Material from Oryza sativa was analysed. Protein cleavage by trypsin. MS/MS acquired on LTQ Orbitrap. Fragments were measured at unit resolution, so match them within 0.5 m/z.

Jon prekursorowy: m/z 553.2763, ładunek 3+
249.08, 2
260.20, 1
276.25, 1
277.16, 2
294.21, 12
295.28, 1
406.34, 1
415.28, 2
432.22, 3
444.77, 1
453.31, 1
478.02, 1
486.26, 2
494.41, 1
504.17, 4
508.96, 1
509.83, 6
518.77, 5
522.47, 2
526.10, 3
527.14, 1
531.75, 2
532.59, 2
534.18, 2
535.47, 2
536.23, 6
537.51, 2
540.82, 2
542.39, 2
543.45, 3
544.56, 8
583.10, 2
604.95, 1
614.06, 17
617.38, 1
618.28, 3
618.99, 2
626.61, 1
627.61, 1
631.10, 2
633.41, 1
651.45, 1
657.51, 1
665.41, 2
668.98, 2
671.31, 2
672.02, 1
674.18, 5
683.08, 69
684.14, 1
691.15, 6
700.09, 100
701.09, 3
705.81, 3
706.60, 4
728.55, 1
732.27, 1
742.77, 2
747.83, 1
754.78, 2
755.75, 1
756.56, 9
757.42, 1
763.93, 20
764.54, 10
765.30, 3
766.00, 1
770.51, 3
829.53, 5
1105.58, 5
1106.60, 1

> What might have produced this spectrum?
MKGDYHRYLAEFK - firm

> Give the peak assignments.
| m/z | ion |
|---|---|
| 294.21 | y2 |
| 770.51 | y6 |
| 532.59 | y8^2 |
| 614.06 | y9^2 |
| 671.31 | y10^2 |
| 700.09 | y11^2 |
| 763.93 | y12^2 |
| 432.22 | b4 |
| 583.10 | b9^2 |
| 618.28 | b10^2 |
| 683.08 | b11^2 |
| 756.56 | b12^2 |
| 415.28 | b4-17 |

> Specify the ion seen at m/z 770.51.
Identity of m/z 770.51: y6 - the last 6 residues (YLAEFK), charge 1+.